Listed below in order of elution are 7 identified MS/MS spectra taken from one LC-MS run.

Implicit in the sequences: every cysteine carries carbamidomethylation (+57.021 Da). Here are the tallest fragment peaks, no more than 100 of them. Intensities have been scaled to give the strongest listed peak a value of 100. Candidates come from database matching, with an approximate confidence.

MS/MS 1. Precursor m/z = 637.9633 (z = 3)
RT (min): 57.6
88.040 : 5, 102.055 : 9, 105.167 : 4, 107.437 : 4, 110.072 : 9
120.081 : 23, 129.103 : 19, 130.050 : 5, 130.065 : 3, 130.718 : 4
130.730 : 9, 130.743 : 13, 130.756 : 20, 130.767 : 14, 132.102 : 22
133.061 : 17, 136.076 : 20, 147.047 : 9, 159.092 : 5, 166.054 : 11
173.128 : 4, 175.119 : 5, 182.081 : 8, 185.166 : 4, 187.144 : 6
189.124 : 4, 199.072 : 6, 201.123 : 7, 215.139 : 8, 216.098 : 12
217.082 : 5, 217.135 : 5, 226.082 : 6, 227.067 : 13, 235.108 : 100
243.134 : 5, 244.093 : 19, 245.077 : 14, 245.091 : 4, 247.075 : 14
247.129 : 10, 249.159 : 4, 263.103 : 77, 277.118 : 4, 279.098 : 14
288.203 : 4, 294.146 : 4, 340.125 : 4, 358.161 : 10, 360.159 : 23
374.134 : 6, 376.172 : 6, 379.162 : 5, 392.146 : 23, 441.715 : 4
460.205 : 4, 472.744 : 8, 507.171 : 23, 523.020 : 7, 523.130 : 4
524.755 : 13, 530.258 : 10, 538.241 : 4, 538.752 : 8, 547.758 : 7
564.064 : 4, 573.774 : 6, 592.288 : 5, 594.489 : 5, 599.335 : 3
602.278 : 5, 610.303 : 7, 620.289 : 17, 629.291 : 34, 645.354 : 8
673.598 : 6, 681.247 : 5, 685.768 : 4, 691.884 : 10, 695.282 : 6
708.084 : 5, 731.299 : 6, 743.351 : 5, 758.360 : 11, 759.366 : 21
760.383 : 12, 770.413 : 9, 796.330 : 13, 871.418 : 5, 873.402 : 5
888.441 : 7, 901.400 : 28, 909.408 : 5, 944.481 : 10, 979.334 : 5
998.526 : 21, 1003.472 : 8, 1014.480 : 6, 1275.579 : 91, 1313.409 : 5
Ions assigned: 175.119 [y1 +R]; 288.203 [y2 +I]; 645.354 [y5 +DEL]; 760.383 [y6 +D]; 888.441 [y7 +Q]; 1003.472 [y8 +D]; 695.282 [b5]; 796.330 [b6 +T]; 909.408 [b7 +I]; 743.351 [y6-NH3]; 871.418 [y7-NH3]; 88.040 [imm. D]; 102.055 [imm. E]; 136.076 [imm. Y]
Leading candidate: YERMDTIDQDDELIR
How sure: 0.90

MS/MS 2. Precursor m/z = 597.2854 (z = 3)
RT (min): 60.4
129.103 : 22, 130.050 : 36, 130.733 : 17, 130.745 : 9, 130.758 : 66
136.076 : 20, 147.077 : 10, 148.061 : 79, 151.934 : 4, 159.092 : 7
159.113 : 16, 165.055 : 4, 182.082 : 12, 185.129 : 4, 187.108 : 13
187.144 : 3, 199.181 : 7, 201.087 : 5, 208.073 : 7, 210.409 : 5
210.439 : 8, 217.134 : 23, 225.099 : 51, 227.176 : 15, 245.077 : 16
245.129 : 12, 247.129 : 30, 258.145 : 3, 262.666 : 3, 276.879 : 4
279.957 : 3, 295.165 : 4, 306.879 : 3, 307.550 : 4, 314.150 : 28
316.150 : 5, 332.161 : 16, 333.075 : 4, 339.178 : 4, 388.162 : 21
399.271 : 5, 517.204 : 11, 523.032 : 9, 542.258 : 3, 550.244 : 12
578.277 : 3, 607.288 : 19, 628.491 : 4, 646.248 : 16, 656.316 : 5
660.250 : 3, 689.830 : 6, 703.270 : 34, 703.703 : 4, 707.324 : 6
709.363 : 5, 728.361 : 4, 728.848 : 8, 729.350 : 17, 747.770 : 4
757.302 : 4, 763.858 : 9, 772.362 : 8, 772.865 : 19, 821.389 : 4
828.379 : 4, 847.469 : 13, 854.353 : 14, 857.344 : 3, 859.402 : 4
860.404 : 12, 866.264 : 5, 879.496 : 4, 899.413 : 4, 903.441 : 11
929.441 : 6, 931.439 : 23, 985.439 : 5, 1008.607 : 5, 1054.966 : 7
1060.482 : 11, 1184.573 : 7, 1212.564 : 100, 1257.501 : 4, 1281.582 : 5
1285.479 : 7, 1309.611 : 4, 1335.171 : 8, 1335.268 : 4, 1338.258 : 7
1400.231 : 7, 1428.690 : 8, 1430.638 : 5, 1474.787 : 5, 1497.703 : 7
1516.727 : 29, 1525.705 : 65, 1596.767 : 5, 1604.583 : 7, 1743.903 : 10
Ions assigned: 148.061 [y1 +E]; 247.129 [y2 +V]; 578.277 [y5 +PFS]; 225.099 [b2 +SH]; 388.162 [b3 +Y]; 517.204 [b4 +E]; 646.248 [b5 +E]; 703.270 [b6 +G]; 857.344 [b8 +PG]; 985.439 [b9 +K]; 550.244 [b10++ +N]; 1212.564 [b11 +L]; 1309.611 [b12 +P]; 728.848 [b13++ +F]; 772.362 [b14++ +S]; 130.050 [y1-H2O]; 316.150 [y3-H2O]; 1525.705 [b14-H2O]; 1184.573 [a11]; 159.113 [internal-SV-CO]; 187.108 [internal-SV]; 217.134 [internal-PF-CO]; 245.129 [internal-PF]; 314.150 [internal-PFS-H2O]; 332.161 [internal-PFS]; 136.076 [imm. Y]
Leading candidate: SHYEEGPGKNLPFSVE
How sure: 0.99

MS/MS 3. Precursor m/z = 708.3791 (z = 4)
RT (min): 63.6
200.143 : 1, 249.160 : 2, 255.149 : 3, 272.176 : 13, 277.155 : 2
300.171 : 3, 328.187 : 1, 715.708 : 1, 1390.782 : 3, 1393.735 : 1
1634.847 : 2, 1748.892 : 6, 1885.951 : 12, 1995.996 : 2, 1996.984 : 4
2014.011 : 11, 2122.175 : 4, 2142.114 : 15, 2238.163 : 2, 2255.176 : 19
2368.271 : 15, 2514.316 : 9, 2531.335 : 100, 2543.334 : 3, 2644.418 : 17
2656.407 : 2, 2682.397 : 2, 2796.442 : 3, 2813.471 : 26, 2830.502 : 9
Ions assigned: 1390.782 [y11]; 1634.847 [y13 +ED]; 1748.892 [y14 +N]; 1885.951 [y15 +H]; 2014.011 [y16 +Q]; 2142.114 [y17 +K]; 2255.176 [y18 +I]; 2368.271 [y19 +L]; 2531.335 [y20 +Y]; 2644.418 [y21 +I]; 300.171 [b2 +WI]; 1995.996 [y16-H2O]; 1996.984 [y16-NH3]; 2238.163 [y18-NH3]; 2514.316 [y20-NH3]; 272.176 [a2]; 2830.502 [p]; 249.160 [internal-IY-CO]; 277.155 [internal-IY]
Leading candidate: WIYLIKQHNEDILEYKRRNGLE
How sure: 0.90

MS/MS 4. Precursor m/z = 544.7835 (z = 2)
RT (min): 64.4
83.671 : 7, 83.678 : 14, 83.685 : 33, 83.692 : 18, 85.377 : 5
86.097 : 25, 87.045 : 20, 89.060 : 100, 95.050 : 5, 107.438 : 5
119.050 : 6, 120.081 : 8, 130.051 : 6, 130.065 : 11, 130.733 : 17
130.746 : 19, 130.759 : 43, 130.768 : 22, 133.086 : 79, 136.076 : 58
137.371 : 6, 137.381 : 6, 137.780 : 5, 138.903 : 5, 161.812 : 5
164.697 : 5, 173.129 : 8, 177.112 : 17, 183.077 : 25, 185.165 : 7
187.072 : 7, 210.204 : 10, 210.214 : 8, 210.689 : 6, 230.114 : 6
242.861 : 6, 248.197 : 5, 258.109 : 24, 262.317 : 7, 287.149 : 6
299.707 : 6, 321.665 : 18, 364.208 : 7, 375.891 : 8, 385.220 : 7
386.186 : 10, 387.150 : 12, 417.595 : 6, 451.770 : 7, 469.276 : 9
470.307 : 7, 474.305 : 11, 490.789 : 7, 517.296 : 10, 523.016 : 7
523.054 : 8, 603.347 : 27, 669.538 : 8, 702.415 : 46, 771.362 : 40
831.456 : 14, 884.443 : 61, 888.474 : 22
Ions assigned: 474.305 [y4]; 603.347 [y5 +E]; 702.415 [y6 +V]; 831.456 [y7 +E]; 888.474 [y8 +G]; 130.051 [b1 +[Acetyl]-S]; 258.109 [b3 +AG]; 387.150 [b4 +E]; 771.362 [b7 +VER]; 386.186 [b7++]; 884.443 [b8 +L]; 183.077 [b2-H2O]; 230.114 [a3]; 385.220 [internal-VER]; 86.097 [imm. L/I]
Leading candidate: [Acetyl]-SAGEVERLVS
How sure: 0.99

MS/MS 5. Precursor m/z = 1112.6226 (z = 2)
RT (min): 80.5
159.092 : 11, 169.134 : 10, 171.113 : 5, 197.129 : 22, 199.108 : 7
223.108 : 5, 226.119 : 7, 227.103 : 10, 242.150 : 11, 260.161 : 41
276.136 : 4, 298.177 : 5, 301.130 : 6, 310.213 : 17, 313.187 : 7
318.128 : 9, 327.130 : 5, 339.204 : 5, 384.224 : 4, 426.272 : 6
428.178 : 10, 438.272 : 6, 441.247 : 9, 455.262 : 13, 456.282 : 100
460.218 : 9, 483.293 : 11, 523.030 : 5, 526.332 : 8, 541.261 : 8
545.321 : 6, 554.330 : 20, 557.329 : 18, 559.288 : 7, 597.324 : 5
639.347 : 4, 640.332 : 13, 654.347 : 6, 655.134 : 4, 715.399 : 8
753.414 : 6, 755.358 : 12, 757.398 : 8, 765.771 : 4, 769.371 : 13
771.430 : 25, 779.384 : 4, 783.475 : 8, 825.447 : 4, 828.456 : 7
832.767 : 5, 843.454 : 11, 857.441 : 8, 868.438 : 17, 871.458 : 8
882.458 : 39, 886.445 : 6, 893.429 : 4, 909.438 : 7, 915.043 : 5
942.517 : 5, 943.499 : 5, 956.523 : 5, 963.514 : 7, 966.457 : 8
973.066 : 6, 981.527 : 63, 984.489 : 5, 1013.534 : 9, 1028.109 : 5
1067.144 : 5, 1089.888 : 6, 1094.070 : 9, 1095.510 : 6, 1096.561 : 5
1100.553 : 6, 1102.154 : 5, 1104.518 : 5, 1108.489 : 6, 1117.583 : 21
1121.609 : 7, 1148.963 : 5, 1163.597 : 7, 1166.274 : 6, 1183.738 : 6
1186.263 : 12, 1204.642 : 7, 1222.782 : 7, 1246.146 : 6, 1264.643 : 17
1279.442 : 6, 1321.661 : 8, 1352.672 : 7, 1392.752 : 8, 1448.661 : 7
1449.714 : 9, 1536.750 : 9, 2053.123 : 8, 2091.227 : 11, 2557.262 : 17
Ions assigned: 260.161 [y2 +LQ]; 456.282 [y4 +PV]; 557.329 [y5 +T]; 715.399 [y7 +GT]; 843.454 [y8 +Q]; 171.113 [b2 +AV]; 242.150 [b3 +A]; 426.272 [b5 +LA]; 483.293 [b6 +G]; 554.330 [b7 +A]; 1013.534 [b11]; 438.272 [y4-H2O]; 825.447 [y8-H2O]; 526.332 [a7]; 226.119 [internal-GAP]; 298.177 [internal-TPV]; 310.213 [internal-PVL]; 313.187 [internal-ALAG]; 460.218 [internal-APYQ]; 559.288 [internal-PYQAV]
Leading candidate: AVALAGAPYQAVGLVQGTTPVLQ
How sure: 0.98

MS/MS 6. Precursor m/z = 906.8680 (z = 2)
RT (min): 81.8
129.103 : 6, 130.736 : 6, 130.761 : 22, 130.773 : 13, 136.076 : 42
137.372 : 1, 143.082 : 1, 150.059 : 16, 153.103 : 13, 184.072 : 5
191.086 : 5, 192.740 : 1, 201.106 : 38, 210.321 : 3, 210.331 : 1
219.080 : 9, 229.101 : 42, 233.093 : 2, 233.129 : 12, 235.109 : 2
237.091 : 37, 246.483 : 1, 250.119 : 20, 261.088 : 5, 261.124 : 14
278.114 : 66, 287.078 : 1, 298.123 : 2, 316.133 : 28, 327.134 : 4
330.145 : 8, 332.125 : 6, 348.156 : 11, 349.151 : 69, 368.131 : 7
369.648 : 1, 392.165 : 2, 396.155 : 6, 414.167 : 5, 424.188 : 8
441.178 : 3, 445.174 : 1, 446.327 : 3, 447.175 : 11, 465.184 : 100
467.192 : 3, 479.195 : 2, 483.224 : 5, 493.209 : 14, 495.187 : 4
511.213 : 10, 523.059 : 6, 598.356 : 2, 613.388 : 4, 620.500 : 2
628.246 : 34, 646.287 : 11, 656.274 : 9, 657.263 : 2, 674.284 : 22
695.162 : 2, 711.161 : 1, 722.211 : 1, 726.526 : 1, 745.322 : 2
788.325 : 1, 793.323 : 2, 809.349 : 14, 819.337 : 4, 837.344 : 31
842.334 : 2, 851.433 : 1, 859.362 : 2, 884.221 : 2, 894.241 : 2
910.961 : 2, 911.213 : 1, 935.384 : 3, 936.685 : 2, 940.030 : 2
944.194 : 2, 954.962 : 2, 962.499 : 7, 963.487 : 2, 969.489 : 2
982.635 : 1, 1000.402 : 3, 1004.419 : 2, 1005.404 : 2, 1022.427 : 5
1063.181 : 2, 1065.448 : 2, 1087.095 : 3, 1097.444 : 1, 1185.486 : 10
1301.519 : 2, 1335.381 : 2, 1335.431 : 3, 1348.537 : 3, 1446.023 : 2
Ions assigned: 150.059 [y1 +M]; 237.091 [y2 +S]; 368.131 [y3 +M]; 465.184 [y4 +P]; 628.246 [y5 +Y]; 1301.519 [y10]; 278.114 [b2 +NY]; 349.151 [b3 +A]; 859.362 [b7]; 1022.427 [b8 +Y]; 1185.486 [b9 +Y]; 219.080 [y2-H2O]; 447.175 [y4-H2O]; 261.088 [b2-NH3]; 332.125 [b3-NH3]; 495.187 [b4-NH3]; 842.334 [b7-NH3]; 1004.419 [b8-H2O]; 1005.404 [b8-NH3]; 250.119 [a2]; 201.106 [internal-PM-CO]; 229.101 [internal-PM]; 233.129 [internal-YP-CO]; 235.109 [internal-YA]; 261.124 [internal-YP]; 298.123 [internal-PMS-H2O]; 316.133 [internal-PMS]; 327.134 [internal-YY]; 330.145 [internal-PYS-H2O]; 348.156 [internal-PYS]; 392.165 [internal-YPM]; 396.155 [internal-YSY-H2O]; 414.167 [internal-YSY]; 424.188 [internal-YPY]; 479.195 [internal-YPMS]; 674.284 [internal-PYSYY]; 837.344 [internal-PYSYYY]; 136.076 [imm. Y]
Leading candidate: NYAYPYSYYYPMSM
How sure: 0.99

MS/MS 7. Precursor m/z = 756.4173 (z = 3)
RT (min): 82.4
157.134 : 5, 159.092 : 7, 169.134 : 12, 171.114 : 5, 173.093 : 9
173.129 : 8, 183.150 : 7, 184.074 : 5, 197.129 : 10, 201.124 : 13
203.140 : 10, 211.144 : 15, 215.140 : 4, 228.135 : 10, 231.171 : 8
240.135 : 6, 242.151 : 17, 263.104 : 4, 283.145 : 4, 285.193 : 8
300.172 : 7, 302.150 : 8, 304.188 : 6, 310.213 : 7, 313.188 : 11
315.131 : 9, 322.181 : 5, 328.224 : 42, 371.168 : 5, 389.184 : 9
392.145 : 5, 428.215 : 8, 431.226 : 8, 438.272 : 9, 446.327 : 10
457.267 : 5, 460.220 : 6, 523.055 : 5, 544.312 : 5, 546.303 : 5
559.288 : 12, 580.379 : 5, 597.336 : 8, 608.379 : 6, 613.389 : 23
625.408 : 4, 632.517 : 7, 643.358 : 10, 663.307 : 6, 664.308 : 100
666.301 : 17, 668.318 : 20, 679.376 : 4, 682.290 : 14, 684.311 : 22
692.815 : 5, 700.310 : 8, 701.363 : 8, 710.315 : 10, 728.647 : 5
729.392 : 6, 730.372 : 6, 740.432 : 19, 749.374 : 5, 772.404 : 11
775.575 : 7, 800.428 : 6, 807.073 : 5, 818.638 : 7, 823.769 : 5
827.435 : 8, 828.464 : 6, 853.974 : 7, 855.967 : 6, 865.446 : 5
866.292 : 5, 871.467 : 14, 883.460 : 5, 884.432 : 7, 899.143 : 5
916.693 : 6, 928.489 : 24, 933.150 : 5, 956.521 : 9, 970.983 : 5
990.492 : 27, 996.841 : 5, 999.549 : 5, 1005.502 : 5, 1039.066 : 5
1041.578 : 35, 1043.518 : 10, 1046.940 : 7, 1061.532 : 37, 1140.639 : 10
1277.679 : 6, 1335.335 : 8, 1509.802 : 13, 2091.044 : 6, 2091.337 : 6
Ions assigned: 431.226 [y4]; 544.312 [y5 +L]; 740.432 [y7 +PV]; 999.549 [y10 +GTT]; 242.151 [b3 +LAG]; 313.188 [b4 +A]; 701.363 [b7 +PYQ]; 772.404 [b8 +A]; 871.467 [b9 +V]; 928.489 [b10 +G]; 1041.578 [b11 +L]; 1140.639 [b12 +V]; 228.135 [y2-H2O]; 1509.802 [b16-H2O]; 157.134 [a2]; 285.193 [a4]
Leading candidate: LAGAPYQAVGLVQGTTPVLQGLN
How sure: 0.99

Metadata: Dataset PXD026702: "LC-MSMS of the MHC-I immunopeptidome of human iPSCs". The sample derives from Homo sapiens. The study profiles MHC class I-presented peptides of human induced pluripotent stem cells to find pluripotency-associated peptides that could serve as shared tumor-specific antigens. Three iPSC lines were analysed either untreated or after interferon gamma treatment to raise MHC-I levels, each in two technical injections. Sample conditions: strain: Fibro-iPSC; material: cells; treatment: untreated; extract: MHC class I immunoprecipitation (W6/32). Sample preparation did not include digestion with a protease. Data were collected on Q Exactive HF.